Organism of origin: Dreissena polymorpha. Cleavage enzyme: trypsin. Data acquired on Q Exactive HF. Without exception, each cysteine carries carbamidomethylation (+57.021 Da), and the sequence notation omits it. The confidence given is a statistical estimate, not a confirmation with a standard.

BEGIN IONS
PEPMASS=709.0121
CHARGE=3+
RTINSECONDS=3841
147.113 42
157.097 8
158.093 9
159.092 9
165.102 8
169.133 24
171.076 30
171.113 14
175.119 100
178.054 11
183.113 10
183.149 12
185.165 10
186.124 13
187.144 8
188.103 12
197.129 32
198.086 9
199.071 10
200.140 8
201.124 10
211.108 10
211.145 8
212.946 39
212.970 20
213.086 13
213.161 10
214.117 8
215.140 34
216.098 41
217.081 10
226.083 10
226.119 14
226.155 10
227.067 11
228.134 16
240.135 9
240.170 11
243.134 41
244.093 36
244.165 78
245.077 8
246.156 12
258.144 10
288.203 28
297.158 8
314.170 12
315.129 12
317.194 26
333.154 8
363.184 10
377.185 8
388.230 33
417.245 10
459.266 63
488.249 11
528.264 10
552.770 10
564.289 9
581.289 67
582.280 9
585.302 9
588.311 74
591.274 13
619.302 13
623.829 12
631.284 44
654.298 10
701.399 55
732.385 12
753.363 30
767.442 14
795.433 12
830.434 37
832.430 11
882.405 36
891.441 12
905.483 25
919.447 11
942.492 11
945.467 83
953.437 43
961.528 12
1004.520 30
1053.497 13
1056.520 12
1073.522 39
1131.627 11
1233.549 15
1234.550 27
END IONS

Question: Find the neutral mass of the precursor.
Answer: Taking the proton mass 1.00728 off the m/z and then multiplying by 3 gives 2124.014 Da.

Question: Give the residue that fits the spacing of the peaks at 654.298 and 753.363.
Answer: A difference of 99.065 is observed; it matches valine (V), residue mass 99.068.

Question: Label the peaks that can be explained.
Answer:
- 175.119: y_1 +R
- 246.156: y_2 +A
- 317.194: y_3 +A
- 388.230: y_4 +A
- 459.266: y_5 +A
- 588.311: y_6 +E
- 701.399: y_7 +L
- 830.434: y_8 +E
- 945.467: y_9 +D
- 1073.522: y_10 +Q
- 377.185: b_3 +KTM(ox)
- 654.298: b_5 +YN
- 753.363: b_6 +V
- 882.405: b_7 +E
- 953.437: b_8 +A
- 158.093: y_1-NH3
- 528.264: y_10-H2O++
- 582.280: b_10-NH3++
- 214.117: int AAA
- 314.170: int LEA

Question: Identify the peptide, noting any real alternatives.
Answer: KTM(ox)YNVEAVQDELEAAAAR
Chance of being right: 0.99

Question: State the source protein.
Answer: Ankyrin (DPMN_032705, A0A9D4RI74), residues 588 to 606.

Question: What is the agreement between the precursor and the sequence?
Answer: -0.6 ppm, based on a calculated m/z of 709.0125.

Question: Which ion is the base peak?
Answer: The signal at m/z 175.119 is annotated y_1: the last residue (R), charge 1+.

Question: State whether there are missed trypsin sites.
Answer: 1 altogether: after K1.